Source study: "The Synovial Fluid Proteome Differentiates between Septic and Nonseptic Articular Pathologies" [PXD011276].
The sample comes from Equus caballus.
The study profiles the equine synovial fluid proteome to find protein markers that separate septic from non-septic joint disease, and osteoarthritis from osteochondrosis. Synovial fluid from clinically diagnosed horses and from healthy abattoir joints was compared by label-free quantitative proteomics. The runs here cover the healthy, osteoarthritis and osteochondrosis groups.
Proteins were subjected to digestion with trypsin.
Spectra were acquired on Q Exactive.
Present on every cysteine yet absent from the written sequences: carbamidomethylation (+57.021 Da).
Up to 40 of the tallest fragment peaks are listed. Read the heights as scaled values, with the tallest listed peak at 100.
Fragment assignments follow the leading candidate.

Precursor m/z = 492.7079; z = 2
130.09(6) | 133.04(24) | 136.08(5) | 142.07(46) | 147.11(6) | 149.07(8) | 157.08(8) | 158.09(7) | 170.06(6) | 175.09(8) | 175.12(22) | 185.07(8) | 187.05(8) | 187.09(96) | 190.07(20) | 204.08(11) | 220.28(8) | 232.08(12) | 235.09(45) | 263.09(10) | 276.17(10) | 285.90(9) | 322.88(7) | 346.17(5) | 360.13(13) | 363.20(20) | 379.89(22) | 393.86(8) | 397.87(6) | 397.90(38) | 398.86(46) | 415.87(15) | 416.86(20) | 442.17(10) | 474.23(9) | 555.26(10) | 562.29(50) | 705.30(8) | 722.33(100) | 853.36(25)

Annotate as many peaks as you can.
| m/z | ion |
|---|---|
| 175.12 | y1 |
| 276.17 | y2 |
| 363.20 | y3 |
| 562.29 | y5 |
| 722.33 | y6 |
| 853.36 | y7 |
| 263.09 | b2 |
| 158.09 | y1-NH3 |
| 346.17 | y3-NH3 |
| 474.23 | y4-NH3 |
| 705.30 | y6-NH3 |
| 235.09 | a2 |
| 360.13 | internal CAQ |
| 133.04 | imm C(cam) |

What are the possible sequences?
1. MMCAQSTR	99%

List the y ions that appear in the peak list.
y1, y2, y3, y5, y6 and y7.

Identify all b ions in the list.
b2.

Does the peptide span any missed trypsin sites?
No, none.

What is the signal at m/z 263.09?
The peak at m/z 263.09 is assigned to b2, which represents the first 2 residues (MM), charge 1+.